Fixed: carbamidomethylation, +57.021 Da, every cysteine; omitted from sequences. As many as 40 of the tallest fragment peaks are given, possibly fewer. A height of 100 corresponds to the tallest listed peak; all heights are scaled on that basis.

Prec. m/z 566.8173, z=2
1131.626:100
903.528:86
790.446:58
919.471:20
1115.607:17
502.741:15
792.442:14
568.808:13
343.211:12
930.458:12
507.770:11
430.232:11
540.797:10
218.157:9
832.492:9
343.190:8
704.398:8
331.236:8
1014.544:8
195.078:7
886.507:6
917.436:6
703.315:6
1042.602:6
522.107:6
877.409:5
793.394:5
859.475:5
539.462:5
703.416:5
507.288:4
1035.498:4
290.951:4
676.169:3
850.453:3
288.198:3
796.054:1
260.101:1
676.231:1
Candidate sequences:
#1 TQLSSQK[Lactyl]LR - moderate, 70%
Observed mass: 1131.620 Da
Fragment matches: 343.211 -> y5-H2O 2+, 430.232 -> b4, 507.288 -> y8-H2O 2+, 703.416 -> y5, 790.446 -> y6, 886.507 -> y7-NH3, 903.528 -> y7, 1014.544 -> y8-NH3

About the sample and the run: The sample was prepared from Mus musculus. Experimental condition: material: kidney. The peptides come from proteins digested with trypsin. Measured on timsTOF Pro. Charge deconvolution was applied to those fragments whose charge was readable.